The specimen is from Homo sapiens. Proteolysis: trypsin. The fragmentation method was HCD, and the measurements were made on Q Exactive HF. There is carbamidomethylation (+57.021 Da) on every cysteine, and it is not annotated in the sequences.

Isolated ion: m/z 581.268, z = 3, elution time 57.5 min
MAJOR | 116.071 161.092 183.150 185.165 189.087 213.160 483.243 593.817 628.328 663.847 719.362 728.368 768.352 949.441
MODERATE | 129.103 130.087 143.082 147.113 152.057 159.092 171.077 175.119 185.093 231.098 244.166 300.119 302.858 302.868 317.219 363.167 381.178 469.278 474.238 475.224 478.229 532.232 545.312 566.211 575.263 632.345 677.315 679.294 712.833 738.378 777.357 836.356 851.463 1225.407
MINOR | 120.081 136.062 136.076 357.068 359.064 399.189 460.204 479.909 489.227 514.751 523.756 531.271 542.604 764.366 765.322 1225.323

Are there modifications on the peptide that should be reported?
Yes. Modification(s): phosphorylation on S5.

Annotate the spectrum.
- 147.113: y1 +K
- 317.219: y3 +GL
- 545.312: y5 +PM
- 632.345: y6 +S
- 593.817: y11++
- 677.315: y12++ +S(ph)
- 712.833: y13++ +A
- 777.357: y14++ +E
- 189.087: b2 +ST
- 129.103: y1-H2O
- 130.087: y1-NH3
- 628.328: y12-H3PO4++
- 663.847: y13-H3PO4++
- 728.368: y14-H3PO4++
- 768.352: y14-H2O++
- 171.077: b2-H2O
- 300.119: b3-H2O
- 161.092: a2
- 575.263: precursor-H2O+++
- 185.093: internal PS
- 231.098: internal TE
- 399.189: internal DVSP

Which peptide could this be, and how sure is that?
STEAS(ph)PSRDVSPMGLK, 99%

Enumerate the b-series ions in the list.
b2.

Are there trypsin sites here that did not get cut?
1, C-terminal to R8.

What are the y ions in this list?
y1, y3, y5, y6, y11, y12, y13 and y14.